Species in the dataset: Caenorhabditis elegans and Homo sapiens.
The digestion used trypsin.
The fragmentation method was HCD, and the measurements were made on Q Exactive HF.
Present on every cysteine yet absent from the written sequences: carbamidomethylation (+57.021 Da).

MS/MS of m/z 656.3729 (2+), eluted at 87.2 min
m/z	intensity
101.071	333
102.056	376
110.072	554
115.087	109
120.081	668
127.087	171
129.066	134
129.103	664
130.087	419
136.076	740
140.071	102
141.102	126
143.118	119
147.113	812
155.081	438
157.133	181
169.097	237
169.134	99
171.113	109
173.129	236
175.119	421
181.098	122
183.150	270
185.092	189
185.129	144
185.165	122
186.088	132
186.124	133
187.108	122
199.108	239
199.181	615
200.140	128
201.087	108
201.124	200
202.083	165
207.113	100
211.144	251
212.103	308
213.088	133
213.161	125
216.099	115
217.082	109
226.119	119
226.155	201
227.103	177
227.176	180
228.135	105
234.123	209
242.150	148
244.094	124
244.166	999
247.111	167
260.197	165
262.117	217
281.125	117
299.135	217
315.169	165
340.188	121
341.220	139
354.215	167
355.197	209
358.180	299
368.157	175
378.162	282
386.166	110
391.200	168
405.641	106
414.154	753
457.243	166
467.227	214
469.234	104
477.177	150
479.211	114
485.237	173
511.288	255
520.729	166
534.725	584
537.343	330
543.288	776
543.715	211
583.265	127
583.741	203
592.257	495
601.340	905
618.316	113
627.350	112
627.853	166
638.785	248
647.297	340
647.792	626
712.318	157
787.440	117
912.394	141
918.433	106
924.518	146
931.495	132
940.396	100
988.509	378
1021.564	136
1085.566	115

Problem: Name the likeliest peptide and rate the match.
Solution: IIPGGSSVPLM[+15.9949]PK
P(correct): 0.95

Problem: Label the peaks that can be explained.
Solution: y1 at 147.11 | y2 at 244.17 | y3 at 391.20 | y5 at 601.34 | y7 at 787.44 | y9 at 931.50 | y10 at 988.51 | y11 at 1085.57 | y11²⁺ at 543.29 | b2 at 227.18 | y1-H2O at 129.10 | y1-NH3 at 130.09 | y2-H2O at 226.16 | y5-CH4SO at 537.34 | y9-H2O²⁺ at 457.24 | y10-CH4SO at 924.52 | y11-CH4SO at 1021.56 | y11-CH4SO²⁺ at 511.29 | a2 at 199.18 | internal-GGS at 202.08 | internal-PGG at 212.10 | internal-PGGS at 299.14 | internal-PLM[+15.9949] at 358.18 | internal-PGGSS at 386.17 | internal-PGGSSV at 485.24

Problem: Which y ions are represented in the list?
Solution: y1, y2, y3, y5, y7, y9, y10 and y11.

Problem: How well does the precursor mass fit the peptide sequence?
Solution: Error in ppm: +3.4 (calculated m/z 656.3707).

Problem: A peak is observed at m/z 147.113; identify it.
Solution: The peak at m/z 147.113 belongs to y1, i.e. the last residue (K), charge 1+.